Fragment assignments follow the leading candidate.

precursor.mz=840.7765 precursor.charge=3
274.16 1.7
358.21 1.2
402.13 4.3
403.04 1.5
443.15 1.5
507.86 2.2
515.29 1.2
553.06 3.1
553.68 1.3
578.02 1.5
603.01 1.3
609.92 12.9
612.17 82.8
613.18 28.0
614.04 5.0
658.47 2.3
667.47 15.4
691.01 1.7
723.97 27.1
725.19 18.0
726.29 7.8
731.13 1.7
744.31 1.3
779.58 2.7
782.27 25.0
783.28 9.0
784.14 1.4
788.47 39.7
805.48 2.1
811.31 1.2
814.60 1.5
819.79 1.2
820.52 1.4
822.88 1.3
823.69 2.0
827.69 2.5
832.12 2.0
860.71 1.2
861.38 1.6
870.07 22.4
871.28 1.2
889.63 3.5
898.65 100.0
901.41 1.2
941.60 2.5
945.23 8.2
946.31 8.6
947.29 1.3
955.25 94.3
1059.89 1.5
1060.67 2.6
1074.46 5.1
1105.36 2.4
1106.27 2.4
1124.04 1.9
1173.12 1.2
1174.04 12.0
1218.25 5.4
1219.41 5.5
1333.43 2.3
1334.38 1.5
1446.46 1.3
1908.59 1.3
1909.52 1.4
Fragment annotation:
402.13  y3
403.04  y3 13C
553.06  b7++
609.92  b8++
612.17  y5
613.18  y5 13C
667.47  b9++
723.97  b10++
782.27  y7
783.28  y7 13C
788.47  b11++
832.12  b5
870.07  b12++
898.65  b13++
945.23  y8
946.31  b14-H2O++ or b14-NH3++
955.25  b14++
1074.46  y9
1105.36  b7
1174.04  b18++
1218.25  b8
1333.43  b9
1334.38  b9 13C
Peptide call: (+229.16)-NVC(+57.02)QTC(+57.02)LLDLEYGLPIQVR
Probability: 0.99
Modified residues: a TMT 6/10/11-plex tag on the N-terminus, carbamidomethylation on C3 and carbamidomethylation on C6
Chemical formula: C107[13C]4H183N28[15N]O33S2
Bond coverage: 11 of 18
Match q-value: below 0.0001
From protein: Pre-mRNA-splicing factor RBM22 (Rbm22, Q8BHS3)
Location: 79-97
Measured neutral mass: 2519.308 Da
Order not fixed by the main ion series: N1-T5, C6-L7, P15-I16, Q17-V18

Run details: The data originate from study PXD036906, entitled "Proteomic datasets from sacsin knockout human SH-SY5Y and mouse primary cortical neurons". Biological source: Mus musculus. Digestion of the proteins employed trypsin. Peptide fragmentation: CID. Low-resolution MS/MS; allow 0.5 m/z on fragment masses.